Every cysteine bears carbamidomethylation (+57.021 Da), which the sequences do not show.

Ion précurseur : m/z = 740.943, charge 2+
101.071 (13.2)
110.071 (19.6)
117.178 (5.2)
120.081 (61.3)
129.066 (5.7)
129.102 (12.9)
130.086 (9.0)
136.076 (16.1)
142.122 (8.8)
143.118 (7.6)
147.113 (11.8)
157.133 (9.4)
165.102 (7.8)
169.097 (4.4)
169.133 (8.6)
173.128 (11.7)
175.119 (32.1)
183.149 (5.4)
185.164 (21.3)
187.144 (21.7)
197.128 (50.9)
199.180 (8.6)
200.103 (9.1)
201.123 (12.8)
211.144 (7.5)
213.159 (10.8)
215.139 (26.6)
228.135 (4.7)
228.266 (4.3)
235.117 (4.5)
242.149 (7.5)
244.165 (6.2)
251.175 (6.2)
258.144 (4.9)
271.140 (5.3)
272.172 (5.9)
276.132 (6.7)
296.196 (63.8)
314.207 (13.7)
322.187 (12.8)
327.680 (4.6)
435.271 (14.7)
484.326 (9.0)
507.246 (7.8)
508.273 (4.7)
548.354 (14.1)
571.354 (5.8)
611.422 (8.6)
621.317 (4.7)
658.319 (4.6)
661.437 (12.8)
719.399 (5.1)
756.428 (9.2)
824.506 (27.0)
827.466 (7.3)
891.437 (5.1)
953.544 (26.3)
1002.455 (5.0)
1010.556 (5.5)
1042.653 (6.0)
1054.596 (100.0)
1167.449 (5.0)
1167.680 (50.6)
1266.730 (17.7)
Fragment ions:
| m/z | ion |
|---|---|
| 120.081 | imm. F |
| 136.076 | imm. Y |
| 173.128 | internal-TV-CO |
| 175.119 | y1 |
| 185.164 | internal-VI-CO |
| 187.144 | a2 |
| 197.128 | b2-H2O |
| 201.123 | internal-TV |
| 213.159 | internal-VI |
| 215.139 | b2 |
| 296.196 | b3-H2O |
| 314.207 | b3 |
| 322.187 | y2 |
| 435.271 | y3 |
| 507.246 | internal-ITEY |
| 548.354 | y4 |
| 661.437 | y5 |
| 824.506 | y6 |
| 953.544 | y7 |
| 1054.596 | y8 |
| 1167.680 | y9 |
Peptide candidates: {"LTVITEYLLLFR": 0.99}
Modified residues: none
Molecular formula: C72H117N15O18
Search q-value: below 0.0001
Protein match: Insulin-like growth factor 1 receptor (IGF1R, P08069)
Residues: 78-89
Species: Homo sapiens
Neutral mass: 1479.871 Da
Order not shown by the fragments: L1-T2

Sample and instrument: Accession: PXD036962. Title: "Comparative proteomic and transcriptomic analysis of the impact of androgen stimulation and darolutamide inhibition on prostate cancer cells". Sample origin: Homo sapiens. Sample details: strain: VCaP; material: prostate cancer cell line. Protease used: trypsin. Peptides were fragmented with HCD and the spectra were recorded on Q Exactive Plus.